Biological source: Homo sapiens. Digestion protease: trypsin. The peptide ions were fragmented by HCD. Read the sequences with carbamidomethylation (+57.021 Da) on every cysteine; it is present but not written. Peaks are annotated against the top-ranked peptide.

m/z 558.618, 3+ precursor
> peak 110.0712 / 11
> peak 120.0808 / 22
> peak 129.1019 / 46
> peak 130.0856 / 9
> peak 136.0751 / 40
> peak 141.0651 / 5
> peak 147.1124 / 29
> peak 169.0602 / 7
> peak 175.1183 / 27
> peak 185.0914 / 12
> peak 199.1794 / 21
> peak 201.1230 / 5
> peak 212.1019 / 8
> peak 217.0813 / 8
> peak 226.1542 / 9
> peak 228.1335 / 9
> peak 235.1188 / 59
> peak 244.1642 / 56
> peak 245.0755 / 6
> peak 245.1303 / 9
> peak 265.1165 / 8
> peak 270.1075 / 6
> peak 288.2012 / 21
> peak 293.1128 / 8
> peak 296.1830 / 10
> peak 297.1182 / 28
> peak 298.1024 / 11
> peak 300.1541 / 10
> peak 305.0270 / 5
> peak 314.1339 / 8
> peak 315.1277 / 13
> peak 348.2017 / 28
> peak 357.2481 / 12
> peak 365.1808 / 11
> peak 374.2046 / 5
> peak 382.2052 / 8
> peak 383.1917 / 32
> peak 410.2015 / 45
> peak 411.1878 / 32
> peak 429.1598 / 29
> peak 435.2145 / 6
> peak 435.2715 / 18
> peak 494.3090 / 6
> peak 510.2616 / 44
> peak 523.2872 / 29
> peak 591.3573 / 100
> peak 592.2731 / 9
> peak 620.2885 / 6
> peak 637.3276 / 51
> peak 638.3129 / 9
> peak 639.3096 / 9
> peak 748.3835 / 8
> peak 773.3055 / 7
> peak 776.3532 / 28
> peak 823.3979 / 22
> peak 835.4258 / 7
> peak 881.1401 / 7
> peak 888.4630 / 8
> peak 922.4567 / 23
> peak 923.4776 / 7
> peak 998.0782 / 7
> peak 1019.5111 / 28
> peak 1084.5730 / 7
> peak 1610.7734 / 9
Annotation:
147.1124	y(1)
244.1642	y(2)
357.2481	y(3)
494.3090	y(4)
591.3573	y(5)
296.1830	y(5) 2+
835.4258	y(7)
922.4567	y(8)
1019.5111	y(9)
510.2616	y(9) 2+
315.1277	b(3)
129.1019	y(1)-H2O
130.0856	y(1)-NH3
226.1542	y(2)-H2O
169.0602	b(2)-NH3
297.1182	b(3)-H2O
298.1024	b(3)-NH3
410.2015	b(4)-H2O
411.1878	b(4)-NH3
523.2872	b(5)-H2O
637.3276	b(6)-H2O
638.3129	b(6)-NH3
185.0914	internal PS
212.1019	internal NP
217.0813	internal SE
228.1335	internal IN
235.1188	internal PH
245.0755	internal ED
300.1541	internal GQ(deam)I
314.1339	internal PSE
348.2017	internal PHL
429.1598	internal PSED
110.0712	imm. H
Candidate sequences:
1. QGQ(deam)IINPSEDPHLPK (confidence 0.65)
2. Q(deam)GQIINPSEDPHLPK (confidence 0.35)
Localization is not certain.
Protein match: 2-oxoisovalerate dehydrogenase subunit alpha, mitochondrial (BCKDHA, P12694)
Position in protein: 85-99
Taxon: Homo sapiens
Measured neutral mass: 1672.832 Da